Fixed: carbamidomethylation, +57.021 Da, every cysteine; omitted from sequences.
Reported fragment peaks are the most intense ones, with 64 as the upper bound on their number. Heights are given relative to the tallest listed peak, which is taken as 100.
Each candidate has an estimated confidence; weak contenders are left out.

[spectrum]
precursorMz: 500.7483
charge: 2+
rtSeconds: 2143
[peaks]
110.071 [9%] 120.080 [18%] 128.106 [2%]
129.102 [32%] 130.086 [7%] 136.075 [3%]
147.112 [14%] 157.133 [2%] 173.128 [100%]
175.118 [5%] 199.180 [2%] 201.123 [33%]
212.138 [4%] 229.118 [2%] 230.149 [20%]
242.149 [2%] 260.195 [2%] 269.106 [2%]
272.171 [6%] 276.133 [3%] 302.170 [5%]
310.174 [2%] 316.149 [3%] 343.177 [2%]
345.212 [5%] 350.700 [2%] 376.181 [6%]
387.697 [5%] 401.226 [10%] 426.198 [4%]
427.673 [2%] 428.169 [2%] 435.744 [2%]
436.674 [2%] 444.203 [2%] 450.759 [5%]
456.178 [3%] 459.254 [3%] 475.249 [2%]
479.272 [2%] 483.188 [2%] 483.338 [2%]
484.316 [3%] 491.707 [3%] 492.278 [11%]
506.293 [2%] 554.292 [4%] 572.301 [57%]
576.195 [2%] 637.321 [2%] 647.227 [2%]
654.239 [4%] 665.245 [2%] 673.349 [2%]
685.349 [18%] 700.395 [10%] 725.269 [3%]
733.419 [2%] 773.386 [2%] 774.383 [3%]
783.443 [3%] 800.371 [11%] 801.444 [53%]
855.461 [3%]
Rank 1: SLDPCRPR [85%]
Formula: C40H69N15O13S; Calculated mass: 999.4920 Da; Precursor error: -9.9 ppm; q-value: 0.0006; Residues the ladder does not order: S1-L2, P4-R6
Peak identities:
ion	m/z
a(2)	173.128
y(1)	175.118
b(2)	201.123
y(2)	272.171
b(3)	316.149
y(5)++	343.177
y(5)	685.349

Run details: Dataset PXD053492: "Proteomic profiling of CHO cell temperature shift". The sample analysed here came from Cricetulus griseus. Sample conditions: strain: CHO-K1 (monoclonal antibody producing); material: cells; medium: SFM-II; treatment: temperature shift to 31 °C. The peptides come from proteins digested with trypsin. Mass spectrometer: Orbitrap Eclipse. Fragmentation method: HCD.